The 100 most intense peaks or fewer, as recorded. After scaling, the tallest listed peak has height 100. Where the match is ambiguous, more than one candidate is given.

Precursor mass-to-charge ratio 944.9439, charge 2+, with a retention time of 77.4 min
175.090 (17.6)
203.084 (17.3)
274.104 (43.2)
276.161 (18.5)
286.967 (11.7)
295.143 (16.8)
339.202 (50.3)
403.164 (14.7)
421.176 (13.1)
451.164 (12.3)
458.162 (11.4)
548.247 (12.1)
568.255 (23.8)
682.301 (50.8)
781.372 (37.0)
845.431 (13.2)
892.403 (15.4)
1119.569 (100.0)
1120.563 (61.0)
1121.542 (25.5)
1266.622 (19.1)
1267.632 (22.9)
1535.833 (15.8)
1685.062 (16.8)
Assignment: MATGDFFPLQVNYEEK [0.90]
Modified residues: none
Formula: C86H125N19O27S
Bonds covered: 7 of 15
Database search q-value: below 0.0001
Source protein: Polyribonucleotide nucleotidyltransferase (pnp, Q04LT4)
Location: 49-64
Organism: Streptococcus pneumoniae
Observed mass: 1887.873 Da
Order not fixed by the main ion series: M1-A2, T3-F6, P8-Q10, Y13-E14, E15-K16
Annotated peaks: 1119.569: y9; 1120.563: y9 iso1; 682.301: y5; 339.202: int PLQ; 274.104: int TGD; 781.372: y6; 568.255: y4; 1267.632: y10 iso1; 1266.622: y10; 276.161: y2; 175.090: a2; 203.084: b2; 295.143: int FF; 892.403: y7-NH3; 458.162: b5-H2O

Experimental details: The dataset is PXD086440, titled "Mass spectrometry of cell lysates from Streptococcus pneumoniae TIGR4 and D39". The study's record names Streptococcus pneumoniae TIGR4 and Streptococcus pneumoniae D39. Recorded for this sample: strain: D39; genotype: wild type; material: cell lysate; extract: size-exclusion fractions 4-5, >10 kDa, SDS-PAGE band. Digestion enzyme: trypsin. Acquisition was done on Q Exactive HF.